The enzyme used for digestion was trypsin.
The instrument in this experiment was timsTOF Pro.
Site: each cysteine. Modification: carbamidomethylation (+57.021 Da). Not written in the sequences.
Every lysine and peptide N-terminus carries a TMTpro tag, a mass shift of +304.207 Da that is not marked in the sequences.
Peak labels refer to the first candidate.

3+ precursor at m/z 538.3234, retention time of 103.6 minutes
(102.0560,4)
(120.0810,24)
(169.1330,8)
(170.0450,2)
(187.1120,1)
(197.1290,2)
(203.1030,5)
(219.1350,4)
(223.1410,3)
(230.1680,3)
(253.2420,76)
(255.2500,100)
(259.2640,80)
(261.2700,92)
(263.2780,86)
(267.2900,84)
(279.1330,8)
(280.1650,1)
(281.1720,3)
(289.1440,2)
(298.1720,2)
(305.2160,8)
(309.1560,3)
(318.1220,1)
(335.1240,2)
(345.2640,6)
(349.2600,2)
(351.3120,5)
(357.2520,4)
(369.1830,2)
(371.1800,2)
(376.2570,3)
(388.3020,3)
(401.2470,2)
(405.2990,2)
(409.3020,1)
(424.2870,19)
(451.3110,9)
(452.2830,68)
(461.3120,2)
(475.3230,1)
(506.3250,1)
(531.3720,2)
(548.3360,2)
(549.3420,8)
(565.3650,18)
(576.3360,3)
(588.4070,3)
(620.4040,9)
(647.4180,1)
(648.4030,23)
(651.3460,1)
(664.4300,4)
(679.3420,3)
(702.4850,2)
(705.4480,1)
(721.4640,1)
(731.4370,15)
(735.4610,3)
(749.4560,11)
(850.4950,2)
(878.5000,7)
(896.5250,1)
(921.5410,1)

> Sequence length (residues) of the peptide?
9 residues.

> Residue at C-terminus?
Lysine (K).

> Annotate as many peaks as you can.
immonium E = 102.0560; immonium F = 120.0810; intact tag = 305.2160; a1 = 424.2870; y1 = 451.3110; b1 = 452.2830; y2-NH3 = 548.3360; b2 = 549.3420; y2 = 565.3650; a3 = 620.4040; b3 = 648.4030; y3 = 664.4300; b4-H2O = 731.4370; y4 = 735.4610; b4 = 749.4560; a5 = 850.4950; b5 = 878.5000

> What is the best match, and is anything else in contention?
FPVTEAVNK
Confidence: 99%
Alternatives: nothing close

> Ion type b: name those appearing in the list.
b1, b2, b3, b4 and b5.

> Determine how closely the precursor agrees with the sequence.
From the calculated m/z, 538.3233, an error of +0.1 ppm follows.

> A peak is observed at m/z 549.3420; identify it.
The signal at m/z 549.3420 is annotated b2: the first 2 residues (FP), charge 1+.